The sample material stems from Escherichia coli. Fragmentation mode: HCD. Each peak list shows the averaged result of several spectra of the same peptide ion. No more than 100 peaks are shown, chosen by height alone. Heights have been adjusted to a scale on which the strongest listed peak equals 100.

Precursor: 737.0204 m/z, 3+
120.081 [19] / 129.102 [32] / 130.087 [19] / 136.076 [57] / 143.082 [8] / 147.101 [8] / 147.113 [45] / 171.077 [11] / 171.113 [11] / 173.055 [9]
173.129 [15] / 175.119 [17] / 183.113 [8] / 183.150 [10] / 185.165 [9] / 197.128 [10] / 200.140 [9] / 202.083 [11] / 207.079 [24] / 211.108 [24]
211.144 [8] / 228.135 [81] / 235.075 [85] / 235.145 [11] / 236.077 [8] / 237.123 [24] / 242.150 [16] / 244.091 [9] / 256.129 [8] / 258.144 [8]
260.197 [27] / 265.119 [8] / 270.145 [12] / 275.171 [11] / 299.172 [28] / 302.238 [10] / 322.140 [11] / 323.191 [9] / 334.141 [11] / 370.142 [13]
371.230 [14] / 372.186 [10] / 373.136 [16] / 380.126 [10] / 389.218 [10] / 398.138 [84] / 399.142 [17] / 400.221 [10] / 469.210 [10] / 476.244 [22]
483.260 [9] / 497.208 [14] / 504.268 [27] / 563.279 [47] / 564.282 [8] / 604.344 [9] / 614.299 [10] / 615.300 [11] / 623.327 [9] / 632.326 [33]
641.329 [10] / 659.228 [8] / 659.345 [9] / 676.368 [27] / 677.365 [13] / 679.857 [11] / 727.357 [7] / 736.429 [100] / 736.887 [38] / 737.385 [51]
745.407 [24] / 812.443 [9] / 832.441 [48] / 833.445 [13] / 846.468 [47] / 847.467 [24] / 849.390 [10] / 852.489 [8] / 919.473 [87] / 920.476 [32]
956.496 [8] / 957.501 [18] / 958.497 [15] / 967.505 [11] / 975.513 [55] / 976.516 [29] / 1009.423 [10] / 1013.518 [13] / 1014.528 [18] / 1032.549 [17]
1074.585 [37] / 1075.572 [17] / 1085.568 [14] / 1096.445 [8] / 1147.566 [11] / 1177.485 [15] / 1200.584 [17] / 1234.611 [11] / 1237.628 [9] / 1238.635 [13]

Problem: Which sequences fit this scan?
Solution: VQATTGTNSDSDLSSIQDEIK
Confidence: near certain, 99%

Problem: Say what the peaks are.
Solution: y1 (147.113); y2 (260.197); y4 (504.268); y5 (632.326); y6 (745.407); y7 (832.441); y8 (919.473); y9 (1032.549); y10 (1147.566); y11 (1234.611); b2 (228.135); b3 (299.172); b4 (400.221); b7 (659.345); b12 (1177.485); y1-18 (129.102); y1-17 (130.087); y3-18 (371.230); y5-17 (615.300); y9-18 (1014.528); b2-17 (211.108); b5-18 (483.260); b7-18 (641.329); a2 (200.140); int QDE (373.136); y7+i (833.445); y8+i (920.476)

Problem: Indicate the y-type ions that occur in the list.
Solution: y1, y2, y4, y5, y6, y7, y8, y9, y10 and y11.

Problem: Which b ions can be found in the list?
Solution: b2, b3, b4, b7 and b12.

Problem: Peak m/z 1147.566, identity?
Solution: The ion observed at m/z 1147.566 is y10. It represents the last 10 residues (DLSSIQDEIK), charge 1+.